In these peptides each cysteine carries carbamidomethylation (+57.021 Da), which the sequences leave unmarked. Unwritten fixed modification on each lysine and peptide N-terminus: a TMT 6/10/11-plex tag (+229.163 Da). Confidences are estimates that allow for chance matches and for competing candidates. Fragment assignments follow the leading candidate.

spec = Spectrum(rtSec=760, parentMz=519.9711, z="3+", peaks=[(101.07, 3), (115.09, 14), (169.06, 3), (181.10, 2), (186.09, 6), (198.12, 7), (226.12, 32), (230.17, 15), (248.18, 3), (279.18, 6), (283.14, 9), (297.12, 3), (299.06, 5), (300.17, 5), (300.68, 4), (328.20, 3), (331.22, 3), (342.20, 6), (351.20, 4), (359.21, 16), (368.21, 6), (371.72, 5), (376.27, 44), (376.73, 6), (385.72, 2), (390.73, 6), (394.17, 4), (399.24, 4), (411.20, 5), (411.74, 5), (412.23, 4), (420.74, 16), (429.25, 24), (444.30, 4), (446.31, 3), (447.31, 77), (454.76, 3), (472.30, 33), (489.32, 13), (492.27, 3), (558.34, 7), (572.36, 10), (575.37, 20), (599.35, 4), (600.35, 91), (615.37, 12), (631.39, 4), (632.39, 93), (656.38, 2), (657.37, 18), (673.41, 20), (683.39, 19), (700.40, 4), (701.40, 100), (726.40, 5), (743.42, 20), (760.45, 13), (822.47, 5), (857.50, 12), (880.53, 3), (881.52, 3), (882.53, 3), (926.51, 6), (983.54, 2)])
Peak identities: 701.40 (b4), 632.39 (y4), 600.35 (b3), 447.31 (y2), 376.27 (y1), 472.30 (b2), 226.12 (int PQ), 429.25 (y6 2+), 743.42 (y5-NH3), 575.37 (y3), 673.41 (a4), 683.39 (b4-H2O), 359.21 (b1), 420.74 (y6-NH3 2+), 230.17 (intact tag), 760.45 (y5), 615.37 (y4-NH3), 857.50 (y6), 572.36 (a3), 283.14 (int PQG), 198.12 (int PQ-CO), 558.34 (y3-NH3), 926.51 (b6), 186.09 (int QG), 411.20 (int PQGQ), 444.30 (a2), 101.07 (imm. Q), 331.22 (a1), 983.54 (b7)
Interpretation: ELQTPQGQAK
Confidence: 0.99
Calculated monoisotopic mass: 1556.8928 Da | Precursor mass error: -0.9 ppm | Explained intensity: 81% | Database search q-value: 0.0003 | Protein match: NADP-dependent oxidoreductase domain-containing protein (CTHT_0073980, G0SI00) | Protein positions: 260-269 | Species: Chaetomium thermophilum | Residues the ladder does not order: none

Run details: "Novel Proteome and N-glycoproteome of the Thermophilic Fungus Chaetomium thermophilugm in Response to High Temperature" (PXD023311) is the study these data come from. The sample under study is from Thermochaetoides thermophila. Sample details: strain: CGMCC 3.17990; material: mycelium; medium: CCM medium; time: 3 days growth; temperature: 30, 50 and 55 °C mixed in one TMT set; fraction: 18. Protease for the digest: trypsin. Acquired on Q Exactive Plus with HCD.